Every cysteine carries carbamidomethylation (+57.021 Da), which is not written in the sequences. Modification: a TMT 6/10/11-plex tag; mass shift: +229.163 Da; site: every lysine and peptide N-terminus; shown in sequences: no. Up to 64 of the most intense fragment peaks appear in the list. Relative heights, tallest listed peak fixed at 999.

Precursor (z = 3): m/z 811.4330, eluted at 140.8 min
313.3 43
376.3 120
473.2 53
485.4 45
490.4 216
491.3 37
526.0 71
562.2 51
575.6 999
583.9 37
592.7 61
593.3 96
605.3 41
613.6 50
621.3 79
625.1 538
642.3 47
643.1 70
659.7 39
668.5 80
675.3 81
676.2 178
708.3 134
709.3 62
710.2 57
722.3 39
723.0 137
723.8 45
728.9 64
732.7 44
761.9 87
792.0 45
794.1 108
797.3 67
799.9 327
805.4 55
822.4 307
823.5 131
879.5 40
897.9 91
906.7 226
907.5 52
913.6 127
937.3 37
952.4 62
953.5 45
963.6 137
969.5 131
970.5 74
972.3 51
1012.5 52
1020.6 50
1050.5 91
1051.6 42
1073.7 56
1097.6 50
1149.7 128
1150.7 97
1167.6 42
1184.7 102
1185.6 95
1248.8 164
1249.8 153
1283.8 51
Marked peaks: y1 +K = 376.3, y2 +N = 490.4, y3 +M = 621.3, y4 +S = 708.3, y6 +FN = 969.5, y6++ = 485.4, y7 +Q = 1097.6, y8 +S = 1184.7, y9 +V = 1283.8, y9++ = 642.3, y18++ = 1073.7, b4 = 562.2, b5 +L = 675.3, b9 = 1050.5, b9++ = 526.0, b10 +V = 1149.7, b10++ = 575.6, b11 +V = 1248.8, b11++ = 625.1, b12++ +S = 668.5, b16++ = 906.7, y8-NH3 = 1167.6, y5 or b6 = 822.4, y2 13C = 491.3, y4 13C = 709.3, y6 13C = 970.5, b9 13C = 1051.6, b10 13C = 1150.7, y8 13C = 1185.6, b11 13C = 1249.8
Potential peptides:
- GAGFLFGGNVVSQFNSMNK, confident
Modifications: only the fixed ones | Chemical formula: C104[13C]8H172N26[15N]2O30S | Bond coverage: 12 of 18 | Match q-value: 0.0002 | Protein match: Serine/threonine-protein phosphatase (PAPYR_9481, A0ABQ8UBW1) | Organism: Paratrimastix pyriformis | Neutral mass: 2431.277 Da

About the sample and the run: Organism of origin: Paratrimastix pyriformis. Recorded for this sample: material: cells; tmt channels: differential centrifugation subcellular fractions (LOPIT). The proteins underwent trypsin digestion. MS instrument: Orbitrap Fusion | fragmentation: CID. Fragment tolerance: 0.5 m/z.